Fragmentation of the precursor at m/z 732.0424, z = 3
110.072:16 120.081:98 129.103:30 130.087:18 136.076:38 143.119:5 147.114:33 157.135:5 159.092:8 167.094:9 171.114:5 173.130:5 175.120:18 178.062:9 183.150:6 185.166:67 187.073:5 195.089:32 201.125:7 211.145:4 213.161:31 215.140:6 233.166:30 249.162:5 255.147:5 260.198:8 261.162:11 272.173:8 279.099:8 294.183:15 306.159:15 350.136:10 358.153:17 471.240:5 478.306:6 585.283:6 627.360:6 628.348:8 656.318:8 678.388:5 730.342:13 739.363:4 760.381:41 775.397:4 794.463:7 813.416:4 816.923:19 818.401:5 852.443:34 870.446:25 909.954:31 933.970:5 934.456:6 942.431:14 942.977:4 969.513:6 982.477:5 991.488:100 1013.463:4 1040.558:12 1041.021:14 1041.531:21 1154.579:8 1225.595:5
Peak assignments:
m/z 175.120: y1 +R
m/z 272.173: y2 +P
m/z 627.360: y5 +LNQ
m/z 870.446: y8 +GGE
m/z 969.513: y9 +V
m/z 1040.558: y10 +A
m/z 760.381: y15^2
m/z 816.923: y16^2 +I
m/z 852.443: y17^2 +A
m/z 909.954: y18^2 +D
m/z 991.488: y19^2 +Y
m/z 1041.021: y20^2 +V
m/z 213.161: b2 +IV
m/z 1154.579: b11
m/z 255.147: y2-NH3
m/z 982.477: y19-H2O^2
m/z 185.166: a2
m/z 143.119: int IG-CO
m/z 171.114: int IG
m/z 187.073: int DA
m/z 215.140: int TL
m/z 279.099: int YD
m/z 350.136: int YDA
m/z 136.076: immonium Y
m/z 1041.531: y20^2+i
Peptide call: IVYDAIGTLADAVGGELNQPR plus a sodium ion in place of a proton (+21.982 Da), site not determined 90%
Observed mass: 2193.105 Da

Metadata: The peptides come from proteins digested with trypsin. Fragmentation = HCD.